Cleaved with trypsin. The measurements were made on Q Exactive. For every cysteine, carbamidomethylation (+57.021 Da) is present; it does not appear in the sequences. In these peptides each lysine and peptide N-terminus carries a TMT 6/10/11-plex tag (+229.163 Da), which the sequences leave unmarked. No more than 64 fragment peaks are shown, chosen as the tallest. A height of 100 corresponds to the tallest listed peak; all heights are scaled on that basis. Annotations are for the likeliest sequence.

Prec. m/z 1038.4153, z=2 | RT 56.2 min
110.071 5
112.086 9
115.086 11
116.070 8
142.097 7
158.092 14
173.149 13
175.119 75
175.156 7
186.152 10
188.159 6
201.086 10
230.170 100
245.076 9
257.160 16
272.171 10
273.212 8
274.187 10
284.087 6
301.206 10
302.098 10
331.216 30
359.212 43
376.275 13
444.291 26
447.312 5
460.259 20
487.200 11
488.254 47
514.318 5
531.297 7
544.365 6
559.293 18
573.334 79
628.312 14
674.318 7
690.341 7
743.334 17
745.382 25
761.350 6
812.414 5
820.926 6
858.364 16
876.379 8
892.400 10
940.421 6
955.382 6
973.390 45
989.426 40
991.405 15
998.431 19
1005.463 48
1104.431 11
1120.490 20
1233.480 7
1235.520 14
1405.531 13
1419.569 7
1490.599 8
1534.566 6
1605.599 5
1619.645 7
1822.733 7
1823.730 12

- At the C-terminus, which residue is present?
  R, that is, arginine.

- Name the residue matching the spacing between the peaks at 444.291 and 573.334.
  Gap of 129.043 observed, consistent with residue mass 129.043 for glutamate (E).

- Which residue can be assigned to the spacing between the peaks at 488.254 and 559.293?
  Difference 71.039, in line with alanine (A) (residue mass 71.037).

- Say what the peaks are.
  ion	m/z
imm(R-NH3)	112.086
y1-NH3	158.092
y1	175.119
int(EA)	201.086
tag ion	230.170
int(DE)	245.076
y2-NH3	257.160
y2	274.187
int(EGD-H2O)	284.087
int(EGD)	302.098
a1	331.216
b1	359.212
y4	444.291
a2	460.259
b2	488.254
a3	531.297
b3	559.293
y5	573.334
b4-H3PO4	628.312
b5-H3PO4	743.334
y7	745.382
b6-H3PO4	858.364
b7-H3PO4	973.390
prec-H3PO4²⁺	989.426
y9	1005.463
b8-H3PO4	1104.431
y10	1120.490
b9-H3PO4	1233.480
y11	1235.520
b11-H3PO4	1405.531
y13-H3PO4	1419.569
y14-H3PO4	1490.599
b12-H3PO4	1534.566
b13-H3PO4	1605.599
y15-H3PO4	1619.645

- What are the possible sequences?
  {"EEAS[Phospho]DDDMEGDEAVVR": "firm, 99%"}